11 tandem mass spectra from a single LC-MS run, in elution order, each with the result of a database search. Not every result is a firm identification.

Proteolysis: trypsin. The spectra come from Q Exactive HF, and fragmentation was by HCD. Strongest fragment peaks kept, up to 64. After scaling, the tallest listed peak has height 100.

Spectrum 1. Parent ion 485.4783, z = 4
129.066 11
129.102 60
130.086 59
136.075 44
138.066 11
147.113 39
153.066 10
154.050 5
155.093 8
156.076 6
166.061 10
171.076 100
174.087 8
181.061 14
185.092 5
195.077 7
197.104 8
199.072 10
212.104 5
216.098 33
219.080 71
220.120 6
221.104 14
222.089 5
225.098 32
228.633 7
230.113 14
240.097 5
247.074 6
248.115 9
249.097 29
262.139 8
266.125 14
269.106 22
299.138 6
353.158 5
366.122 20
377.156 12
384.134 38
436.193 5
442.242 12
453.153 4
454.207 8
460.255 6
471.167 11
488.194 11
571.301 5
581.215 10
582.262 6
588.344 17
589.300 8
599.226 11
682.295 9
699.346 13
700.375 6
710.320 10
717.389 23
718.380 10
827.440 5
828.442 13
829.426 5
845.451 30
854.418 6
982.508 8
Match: DMHSQTQQHQEGRLDK selected as M+1, almost certain
Theoretical neutral mass: 1936.8810 Da | Share of listed intensity explained: 44% | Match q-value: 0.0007 | Precursor neutral mass: 1937.884 Da (M+1 peak)
Fragment annotation:
129.066 11 unknown
129.102 60 y1-H2O
130.086 59 y1-NH3
136.075 44 unknown
138.066 11 unknown
147.113 39 y1
153.066 10 unknown
154.050 5 unknown
155.093 8 unknown
156.076 6 unknown
166.061 10 unknown
171.076 100 unknown
174.087 8 unknown
181.061 14 unknown
185.092 5 unknown
195.077 7 unknown
197.104 8 unknown
199.072 10 unknown
212.104 5 unknown
216.098 33 unknown
219.080 71 a2
220.120 6 unknown
221.104 14 unknown
222.089 5 unknown
225.098 32 unknown
228.633 7 unknown
230.113 14 unknown
240.097 5 unknown
247.074 6 b2
248.115 9 unknown
249.097 29 unknown
262.139 8 y2
266.125 14 unknown
269.106 22 unknown
299.138 6 unknown
353.158 5 HSQ internal
366.122 20 b3-H2O
377.156 12 unknown
384.134 38 b3
436.193 5 unknown
442.242 12 GRLD internal
453.153 4 b4-H2O
454.207 8 HSQT internal
460.255 6 unknown
471.167 11 b4
488.194 11 unknown
571.301 5 unknown
581.215 10 b5-H2O
582.262 6 unknown
588.344 17 y5
589.300 8 unknown
599.226 11 b5
682.295 9 unknown
699.346 13 unknown
700.375 6 unknown
710.320 10 unknown
717.389 23 y6
718.380 10 unknown
827.440 5 y7-H2O
828.442 13 y7-H2O iso1
829.426 5 unknown
845.451 30 y7
854.418 6 unknown
982.508 8 y8

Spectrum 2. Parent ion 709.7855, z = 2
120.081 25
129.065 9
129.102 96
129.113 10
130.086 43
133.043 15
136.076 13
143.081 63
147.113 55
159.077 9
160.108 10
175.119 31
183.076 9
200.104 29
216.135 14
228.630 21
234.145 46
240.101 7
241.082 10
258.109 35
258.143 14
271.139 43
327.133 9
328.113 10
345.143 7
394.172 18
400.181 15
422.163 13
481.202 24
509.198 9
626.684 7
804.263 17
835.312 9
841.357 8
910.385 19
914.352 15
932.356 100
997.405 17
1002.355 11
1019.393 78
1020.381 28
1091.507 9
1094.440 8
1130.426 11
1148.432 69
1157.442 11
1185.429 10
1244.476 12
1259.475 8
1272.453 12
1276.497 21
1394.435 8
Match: AAQESPGSGMSC(cam)SK plus a sodium ion in place of a proton (+21.982 Da), site not determined, highly likely
Precursor neutral mass: 1417.556 Da
Fragment annotation:
120.081 25 unknown
129.065 9 unknown
129.102 96 y1-H2O
129.113 10 unknown
130.086 43 y1-NH3
133.043 15 imm. C(cam)
136.076 13 unknown
143.081 63 b2
147.113 55 y1
159.077 9 unknown
160.108 10 unknown
175.119 31 unknown
183.076 9 unknown
200.104 29 AQ internal
216.135 14 y2-H2O
228.630 21 unknown
234.145 46 y2
240.101 7 unknown
241.082 10 unknown
258.109 35 unknown
258.143 14 unknown
271.139 43 b3
327.133 9 unknown
328.113 10 unknown
345.143 7 unknown
394.172 18 y3
400.181 15 unknown
422.163 13 b4
481.202 24 y4
509.198 9 b5
626.684 7 unknown
804.263 17 unknown
835.312 9 unknown
841.357 8 unknown
910.385 19 y9
914.352 15 unknown
932.356 100 unknown
997.405 17 y10
1002.355 11 unknown
1019.393 78 unknown
1020.381 28 unknown
1091.507 9 unknown
1094.440 8 unknown
1130.426 11 y11-H2O
1148.432 69 y11
1157.442 11 unknown
1185.429 10 b12
1244.476 12 unknown
1259.475 8 y12-NH3
1272.453 12 b13
1276.497 21 y12
1394.435 8 unknown

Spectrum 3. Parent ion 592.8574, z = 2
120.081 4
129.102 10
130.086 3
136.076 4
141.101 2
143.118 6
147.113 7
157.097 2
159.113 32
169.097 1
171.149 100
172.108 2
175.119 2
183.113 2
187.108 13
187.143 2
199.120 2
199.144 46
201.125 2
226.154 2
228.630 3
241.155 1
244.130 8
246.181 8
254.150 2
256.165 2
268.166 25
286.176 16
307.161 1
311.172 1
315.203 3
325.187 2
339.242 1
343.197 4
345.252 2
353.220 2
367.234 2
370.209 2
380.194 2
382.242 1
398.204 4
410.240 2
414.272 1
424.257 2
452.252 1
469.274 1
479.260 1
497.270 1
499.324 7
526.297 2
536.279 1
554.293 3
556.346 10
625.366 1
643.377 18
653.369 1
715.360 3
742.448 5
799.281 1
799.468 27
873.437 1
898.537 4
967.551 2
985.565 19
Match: VVSVGVSGPGVVK selected as M+1, almost certain
Theoretical neutral mass: 1182.6972 Da | Share of listed intensity explained: 84% | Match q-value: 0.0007 | Precursor neutral mass: 1183.700 Da (M+1 peak)
Fragment annotation:
120.081 4 unknown
129.102 10 y1-H2O
130.086 3 y1-NH3
136.076 4 unknown
141.101 2 unknown
143.118 6 unknown
147.113 7 y1
157.097 2 VG internal
159.113 32 VS-CO internal
169.097 1 VS-H2O internal
171.149 100 a2
172.108 2 unknown
175.119 2 unknown
183.113 2 unknown
187.108 13 VS internal
187.143 2 unknown
199.120 2 unknown
199.144 46 b2
201.125 2 unknown
226.154 2 unknown
228.630 3 unknown
241.155 1 unknown
244.130 8 SVG internal
246.181 8 y2
254.150 2 PGV internal
256.165 2 VGV internal
268.166 25 b3-H2O
286.176 16 b3
307.161 1 unknown
311.172 1 GPGV internal
315.203 3 unknown
325.187 2 unknown
339.242 1 unknown
343.197 4 VSVG internal
345.252 2 y3
353.220 2 PGVV internal
367.234 2 b4-H2O
370.209 2 unknown
380.194 2 unknown
382.242 1 unknown
398.204 4 unknown
410.240 2 unknown
414.272 1 unknown
424.257 2 b5-H2O
452.252 1 unknown
469.274 1 unknown
479.260 1 unknown
497.270 1 unknown
499.324 7 y5
526.297 2 unknown
536.279 1 unknown
554.293 3 unknown
556.346 10 y6
625.366 1 y7-H2O
643.377 18 y7
653.369 1 unknown
715.360 3 unknown
742.448 5 y8
799.281 1 unknown
799.468 27 y9
873.437 1 unknown
898.537 4 y10
967.551 2 y11-H2O
985.565 19 y11

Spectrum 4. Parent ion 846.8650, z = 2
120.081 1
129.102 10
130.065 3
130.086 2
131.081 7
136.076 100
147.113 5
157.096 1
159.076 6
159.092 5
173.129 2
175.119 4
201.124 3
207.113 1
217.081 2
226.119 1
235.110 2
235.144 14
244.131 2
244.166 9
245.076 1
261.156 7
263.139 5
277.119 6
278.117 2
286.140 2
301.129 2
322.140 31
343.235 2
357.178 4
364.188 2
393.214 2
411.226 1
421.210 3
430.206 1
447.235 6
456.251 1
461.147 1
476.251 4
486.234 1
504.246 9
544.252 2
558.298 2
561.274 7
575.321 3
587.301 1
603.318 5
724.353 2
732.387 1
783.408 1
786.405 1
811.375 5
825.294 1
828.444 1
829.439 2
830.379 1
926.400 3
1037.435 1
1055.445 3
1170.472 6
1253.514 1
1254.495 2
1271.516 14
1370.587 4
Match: SAYVTDEDSYNWNK selected as M+1, almost certain
Theoretical neutral mass: 1690.7111 Da | Share of listed intensity explained: 81% | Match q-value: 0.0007 | Precursor neutral mass: 1691.715 Da (M+1 peak)
Fragment annotation:
120.081 1 unknown
129.102 10 y1-H2O
130.065 3 unknown
130.086 2 y1-NH3
131.081 7 a2
136.076 100 imm. Y
147.113 5 y1
157.096 1 unknown
159.076 6 b2
159.092 5 imm. W
173.129 2 VT-CO internal
175.119 4 unknown
201.124 3 VT internal
207.113 1 AY-CO internal
217.081 2 TD internal
226.119 1 unknown
235.110 2 AY internal
235.144 14 YV-CO internal
244.131 2 y2-NH3
244.166 9 unknown
245.076 1 DE internal
261.156 7 y2
263.139 5 YV internal
277.119 6 unknown
278.117 2 unknown
286.140 2 unknown
301.129 2 NW internal
322.140 31 b3
343.235 2 unknown
357.178 4 unknown
364.188 2 YVT internal
393.214 2 a4
411.226 1 unknown
421.210 3 b4
430.206 1 y3-NH3
447.235 6 y3
456.251 1 unknown
461.147 1 unknown
476.251 4 unknown
486.234 1 unknown
504.246 9 b5-H2O
544.252 2 y4-NH3
558.298 2 unknown
561.274 7 y4
575.321 3 unknown
587.301 1 unknown
603.318 5 unknown
724.353 2 unknown
732.387 1 unknown
783.408 1 unknown
786.405 1 unknown
811.375 5 y6
825.294 1 unknown
828.444 1 unknown
829.439 2 unknown
830.379 1 unknown
926.400 3 y7
1037.435 1 y8-H2O
1055.445 3 y8
1170.472 6 y9
1253.514 1 y10-H2O
1254.495 2 y10-NH3
1271.516 14 y10
1370.587 4 y11

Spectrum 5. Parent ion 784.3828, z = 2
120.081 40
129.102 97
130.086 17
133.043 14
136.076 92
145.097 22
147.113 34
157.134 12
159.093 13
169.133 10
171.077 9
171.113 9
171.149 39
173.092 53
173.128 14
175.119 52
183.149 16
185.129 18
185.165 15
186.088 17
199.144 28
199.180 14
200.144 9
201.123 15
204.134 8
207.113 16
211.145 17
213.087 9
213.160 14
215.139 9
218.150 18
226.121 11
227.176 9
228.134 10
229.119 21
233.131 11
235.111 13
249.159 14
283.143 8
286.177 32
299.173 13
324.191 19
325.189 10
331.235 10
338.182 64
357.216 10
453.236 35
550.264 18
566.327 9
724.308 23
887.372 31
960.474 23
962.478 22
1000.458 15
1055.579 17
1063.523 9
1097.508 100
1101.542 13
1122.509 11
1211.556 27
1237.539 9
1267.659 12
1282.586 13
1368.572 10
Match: TALANPLYC(pam)PDYR, highly likely
Theoretical neutral mass: 1566.7501 Da | Share of listed intensity explained: 41% | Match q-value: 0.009 | Precursor neutral mass: 1566.751 Da
Fragment annotation:
120.081 40 unknown
129.102 97 unknown
130.086 17 unknown
133.043 14 unknown
136.076 92 imm. Y
145.097 22 a2
147.113 34 unknown
157.134 12 unknown
159.093 13 unknown
169.133 10 unknown
171.077 9 unknown
171.113 9 unknown
171.149 39 unknown
173.092 53 b2
173.128 14 unknown
175.119 52 y1
183.149 16 unknown
185.129 18 unknown
185.165 15 unknown
186.088 17 unknown
199.144 28 unknown
199.180 14 unknown
200.144 9 unknown
201.123 15 unknown
204.134 8 unknown
207.113 16 unknown
211.145 17 unknown
213.087 9 unknown
213.160 14 unknown
215.139 9 unknown
218.150 18 unknown
226.121 11 unknown
227.176 9 unknown
228.134 10 unknown
229.119 21 unknown
233.131 11 unknown
235.111 13 unknown
249.159 14 unknown
283.143 8 unknown
286.177 32 b3
299.173 13 LAN internal
324.191 19 unknown
325.189 10 NPL internal
331.235 10 unknown
338.182 64 y2
357.216 10 b4
453.236 35 unknown
550.264 18 y4
566.327 9 unknown
724.308 23 y5
887.372 31 y6
960.474 23 unknown
962.478 22 unknown
1000.458 15 y7
1055.579 17 unknown
1063.523 9 unknown
1097.508 100 y8
1101.542 13 unknown
1122.509 11 unknown
1211.556 27 y9
1237.539 9 unknown
1267.659 12 unknown
1282.586 13 y10
1368.572 10 unknown

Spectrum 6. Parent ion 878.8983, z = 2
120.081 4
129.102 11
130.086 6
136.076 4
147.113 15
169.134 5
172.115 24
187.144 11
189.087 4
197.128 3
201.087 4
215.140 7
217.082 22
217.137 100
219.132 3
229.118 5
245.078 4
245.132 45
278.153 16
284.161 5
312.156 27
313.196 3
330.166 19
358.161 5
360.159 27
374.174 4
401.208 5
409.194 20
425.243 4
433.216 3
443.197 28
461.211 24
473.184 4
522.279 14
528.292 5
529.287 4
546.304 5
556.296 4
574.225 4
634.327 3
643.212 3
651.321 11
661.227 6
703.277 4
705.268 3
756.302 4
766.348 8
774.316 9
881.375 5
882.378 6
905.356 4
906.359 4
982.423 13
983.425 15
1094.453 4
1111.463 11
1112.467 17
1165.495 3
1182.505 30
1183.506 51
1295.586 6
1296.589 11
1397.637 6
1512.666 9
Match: MLDTIAETDDELMMK selected as M+1, almost certain
Theoretical neutral mass: 1754.7777 Da | Share of listed intensity explained: 80% | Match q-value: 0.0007 | Precursor neutral mass: 1755.782 Da (M+1 peak)
Fragment annotation:
120.081 4 unknown
129.102 11 y1-H2O
130.086 6 y1-NH3
136.076 4 unknown
147.113 15 y1
169.134 5 unknown
172.115 24 unknown
187.144 11 TI-CO internal
189.087 4 DT-CO internal
197.128 3 TI-H2O internal
201.087 4 AE internal
215.140 7 TI internal
217.082 22 DT internal
217.137 100 a2
219.132 3 unknown
229.118 5 LD internal
245.078 4 DE internal
245.132 45 b2
278.153 16 y2
284.161 5 unknown
312.156 27 LDT-H2O internal
313.196 3 unknown
330.166 19 LDT internal
358.161 5 DEL internal
360.159 27 b3
374.174 4 ELM internal
401.208 5 unknown
409.194 20 y3
425.243 4 unknown
433.216 3 unknown
443.197 28 b4-H2O
461.211 24 b4
473.184 4 unknown
522.279 14 y4
528.292 5 unknown
529.287 4 unknown
546.304 5 unknown
556.296 4 unknown
574.225 4 unknown
634.327 3 unknown
643.212 3 unknown
651.321 11 y5
661.227 6 unknown
703.277 4 unknown
705.268 3 unknown
756.302 4 unknown
766.348 8 y6
774.316 9 unknown
881.375 5 y7
882.378 6 y7 iso1
905.356 4 unknown
906.359 4 unknown
982.423 13 y8
983.425 15 y8 iso1
1094.453 4 unknown
1111.463 11 y9
1112.467 17 y9 iso1
1165.495 3 unknown
1182.505 30 y10
1183.506 51 y10 iso1
1295.586 6 y11
1296.589 11 y11 iso1
1397.637 6 unknown
1512.666 9 unknown

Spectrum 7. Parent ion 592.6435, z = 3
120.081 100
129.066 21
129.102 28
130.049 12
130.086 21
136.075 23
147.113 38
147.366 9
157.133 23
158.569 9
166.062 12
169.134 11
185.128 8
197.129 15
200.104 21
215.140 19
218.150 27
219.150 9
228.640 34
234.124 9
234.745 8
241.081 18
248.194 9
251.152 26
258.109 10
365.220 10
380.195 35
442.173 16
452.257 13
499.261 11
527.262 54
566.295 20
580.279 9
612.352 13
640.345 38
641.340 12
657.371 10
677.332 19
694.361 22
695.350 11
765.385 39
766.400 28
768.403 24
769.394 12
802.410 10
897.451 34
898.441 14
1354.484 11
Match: IHEFLQELAQNSFAK selected as M+1, almost certain
Theoretical neutral mass: 1773.9050 Da | Share of listed intensity explained: 63% | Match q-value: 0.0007 | Precursor neutral mass: 1774.909 Da (M+1 peak)
Fragment annotation:
120.081 100 imm. F
129.066 21 unknown
129.102 28 y1-H2O
130.049 12 unknown
130.086 21 y1-NH3
136.075 23 unknown
147.113 38 y1
147.366 9 unknown
157.133 23 LA-CO internal
158.569 9 unknown
166.062 12 unknown
169.134 11 unknown
185.128 8 LA internal
197.129 15 unknown
200.104 21 AQ internal
215.140 19 unknown
218.150 27 y2
219.150 9 unknown
228.640 34 unknown
234.124 9 unknown
234.745 8 unknown
241.081 18 unknown
248.194 9 unknown
251.152 26 b2
258.109 10 QE internal
365.220 10 y3
380.195 35 b3
442.173 16 unknown
452.257 13 y4
499.261 11 unknown
527.262 54 b4
566.295 20 y5
580.279 9 unknown
612.352 13 a5
640.345 38 b5
641.340 12 unknown
657.371 10 unknown
677.332 19 y6-NH3
694.361 22 y6
695.350 11 unknown
765.385 39 y7
766.400 28 unknown
768.403 24 b6
769.394 12 unknown
802.410 10 unknown
897.451 34 b7
898.441 14 unknown
1354.484 11 unknown

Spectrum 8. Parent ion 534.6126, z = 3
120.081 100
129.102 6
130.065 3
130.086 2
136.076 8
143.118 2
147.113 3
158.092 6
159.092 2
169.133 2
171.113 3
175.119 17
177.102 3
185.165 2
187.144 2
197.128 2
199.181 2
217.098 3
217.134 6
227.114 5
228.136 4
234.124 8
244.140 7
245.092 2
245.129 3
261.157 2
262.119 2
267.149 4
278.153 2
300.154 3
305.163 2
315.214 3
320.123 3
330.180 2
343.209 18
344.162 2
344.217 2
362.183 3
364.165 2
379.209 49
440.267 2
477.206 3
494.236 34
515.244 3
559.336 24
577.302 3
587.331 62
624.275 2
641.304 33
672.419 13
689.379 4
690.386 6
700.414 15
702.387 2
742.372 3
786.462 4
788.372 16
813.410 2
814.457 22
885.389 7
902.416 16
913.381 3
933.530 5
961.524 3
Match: not identified
Precursor neutral mass: 1600.816 Da

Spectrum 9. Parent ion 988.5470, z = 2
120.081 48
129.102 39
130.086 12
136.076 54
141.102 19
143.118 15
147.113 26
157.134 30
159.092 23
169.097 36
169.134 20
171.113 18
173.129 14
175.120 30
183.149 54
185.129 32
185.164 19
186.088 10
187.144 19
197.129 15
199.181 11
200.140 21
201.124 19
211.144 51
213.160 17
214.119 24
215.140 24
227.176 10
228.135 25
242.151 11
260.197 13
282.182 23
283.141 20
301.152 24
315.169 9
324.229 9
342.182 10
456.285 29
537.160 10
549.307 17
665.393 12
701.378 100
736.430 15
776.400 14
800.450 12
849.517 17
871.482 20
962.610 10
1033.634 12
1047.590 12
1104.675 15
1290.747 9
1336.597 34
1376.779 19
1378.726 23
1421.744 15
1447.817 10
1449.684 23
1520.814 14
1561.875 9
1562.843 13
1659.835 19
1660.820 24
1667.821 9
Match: VNSLNASNAAAILAYEILK selected as M+1, almost certain
Theoretical neutral mass: 1974.0786 Da | Share of listed intensity explained: 25% | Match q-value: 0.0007 | Precursor neutral mass: 1975.079 Da (M+1 peak)
Fragment annotation:
120.081 48 unknown
129.102 39 y1-H2O
130.086 12 y1-NH3
136.076 54 imm. Y
141.102 19 unknown
143.118 15 unknown
147.113 26 y1
157.134 30 unknown
159.092 23 unknown
169.097 36 unknown
169.134 20 unknown
171.113 18 unknown
173.129 14 unknown
175.120 30 unknown
183.149 54 unknown
185.129 32 unknown
185.164 19 unknown
186.088 10 unknown
187.144 19 unknown
197.129 15 unknown
199.181 11 unknown
200.140 21 unknown
201.124 19 unknown
211.144 51 unknown
213.160 17 unknown
214.119 24 b2
215.140 24 unknown
227.176 10 unknown
228.135 25 unknown
242.151 11 unknown
260.197 13 y2
282.182 23 unknown
283.141 20 b3-H2O
301.152 24 b3
315.169 9 NSL internal
324.229 9 unknown
342.182 10 unknown
456.285 29 unknown
537.160 10 unknown
549.307 17 unknown
665.393 12 y5
701.378 100 unknown
736.430 15 y6
776.400 14 unknown
800.450 12 unknown
849.517 17 y7
871.482 20 unknown
962.610 10 y8
1033.634 12 y9
1047.590 12 unknown
1104.675 15 y10
1290.747 9 unknown
1336.597 34 unknown
1376.779 19 y13
1378.726 23 unknown
1421.744 15 unknown
1447.817 10 y14
1449.684 23 unknown
1520.814 14 unknown
1561.875 9 y15
1562.843 13 unknown
1659.835 19 unknown
1660.820 24 unknown
1667.821 9 unknown

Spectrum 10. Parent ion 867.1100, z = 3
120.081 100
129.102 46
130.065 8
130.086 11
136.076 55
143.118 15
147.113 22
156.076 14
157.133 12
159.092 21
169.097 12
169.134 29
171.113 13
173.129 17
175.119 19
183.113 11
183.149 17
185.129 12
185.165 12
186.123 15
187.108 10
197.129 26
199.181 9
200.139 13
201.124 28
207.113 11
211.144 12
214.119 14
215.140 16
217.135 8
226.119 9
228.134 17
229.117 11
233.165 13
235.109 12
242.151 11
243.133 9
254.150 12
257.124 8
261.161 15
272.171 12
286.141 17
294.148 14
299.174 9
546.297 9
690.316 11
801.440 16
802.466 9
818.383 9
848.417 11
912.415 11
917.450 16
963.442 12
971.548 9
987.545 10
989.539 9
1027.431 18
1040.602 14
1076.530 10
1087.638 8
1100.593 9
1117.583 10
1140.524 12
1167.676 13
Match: IGDIFLTLTGDVNVIDGEDFAVM(ox)K selected as M+1, highly likely
Theoretical neutral mass: 2597.2935 Da | Share of listed intensity explained: 32% | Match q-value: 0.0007 | Precursor neutral mass: 2598.308 Da (M+1 peak)
Fragment annotation:
120.081 100 imm. F
129.102 46 y1-H2O
130.065 8 unknown
130.086 11 y1-NH3
136.076 55 unknown
143.118 15 a2
147.113 22 y1
156.076 14 unknown
157.133 12 unknown
159.092 21 unknown
169.097 12 unknown
169.134 29 unknown
171.113 13 b2
173.129 17 unknown
175.119 19 unknown
183.113 11 unknown
183.149 17 unknown
185.129 12 unknown
185.165 12 unknown
186.123 15 unknown
187.108 10 unknown
197.129 26 unknown
199.181 9 unknown
200.139 13 unknown
201.124 28 unknown
207.113 11 unknown
211.144 12 unknown
214.119 14 unknown
215.140 16 unknown
217.135 8 unknown
226.119 9 unknown
228.134 17 unknown
229.117 11 unknown
233.165 13 unknown
235.109 12 unknown
242.151 11 unknown
243.133 9 unknown
254.150 12 unknown
257.124 8 unknown
261.161 15 unknown
272.171 12 unknown
286.141 17 b3
294.148 14 y2
299.174 9 unknown
546.297 9 b5
690.316 11 unknown
801.440 16 unknown
802.466 9 unknown
818.383 9 unknown
848.417 11 y8-CH4SO
912.415 11 y8
917.450 16 unknown
963.442 12 y9-CH4SO
971.548 9 unknown
987.545 10 unknown
989.539 9 unknown
1027.431 18 y9
1040.602 14 unknown
1076.530 10 y10-CH4SO
1087.638 8 unknown
1100.593 9 unknown
1117.583 10 unknown
1140.524 12 y10
1167.676 13 unknown

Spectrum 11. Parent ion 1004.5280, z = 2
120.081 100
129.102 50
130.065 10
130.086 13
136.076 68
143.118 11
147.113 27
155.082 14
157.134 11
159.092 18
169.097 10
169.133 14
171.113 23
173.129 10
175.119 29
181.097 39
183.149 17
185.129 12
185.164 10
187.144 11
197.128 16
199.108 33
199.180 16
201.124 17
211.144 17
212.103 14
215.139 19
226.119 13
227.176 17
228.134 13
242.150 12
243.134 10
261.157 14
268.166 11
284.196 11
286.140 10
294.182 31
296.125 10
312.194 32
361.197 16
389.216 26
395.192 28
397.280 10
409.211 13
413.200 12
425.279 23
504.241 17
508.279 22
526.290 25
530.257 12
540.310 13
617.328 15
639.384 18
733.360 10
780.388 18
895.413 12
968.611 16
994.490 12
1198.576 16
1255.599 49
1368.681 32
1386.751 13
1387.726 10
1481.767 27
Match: VDPTIIIGGFVDYLDGNAK selected as M+1, almost certain
Theoretical neutral mass: 2006.0361 Da | Share of listed intensity explained: 72% | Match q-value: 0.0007 | Precursor neutral mass: 2007.041 Da (M+1 peak)
Fragment annotation:
120.081 100 imm. F
129.102 50 y1-H2O
130.065 10 unknown
130.086 13 y1-NH3
136.076 68 imm. Y
143.118 11 IG-CO internal
147.113 27 y1
155.082 14 unknown
157.134 11 unknown
159.092 18 unknown
169.097 10 unknown
169.133 14 unknown
171.113 23 IG internal
173.129 10 unknown
175.119 29 unknown
181.097 39 PT-H2O internal
183.149 17 unknown
185.129 12 unknown
185.164 10 unknown
187.144 11 TI-CO internal
197.128 16 TI-H2O internal
199.108 33 PT internal
199.180 16 II-CO internal
201.124 17 y2-NH3
211.144 17 unknown
212.103 14 unknown
215.139 19 TI internal
226.119 13 unknown
227.176 17 II internal
228.134 13 IGG internal
242.150 12 unknown
243.134 10 unknown
261.157 14 unknown
268.166 11 unknown
284.196 11 IIG internal
286.140 10 LDG internal
294.182 31 PTI-H2O internal
296.125 10 unknown
312.194 32 PTI internal
361.197 16 unknown
389.216 26 y4
395.192 28 b4-H2O
397.280 10 IIIG internal
409.211 13 unknown
413.200 12 b4
425.279 23 PTII internal
504.241 17 y5
508.279 22 b5-H2O
526.290 25 b5
530.257 12 unknown
540.310 13 unknown
617.328 15 y6
639.384 18 b6
733.360 10 unknown
780.388 18 y7
895.413 12 y8
968.611 16 unknown
994.490 12 y9
1198.576 16 y11
1255.599 49 y12
1368.681 32 y13
1386.751 13 unknown
1387.726 10 unknown
1481.767 27 y14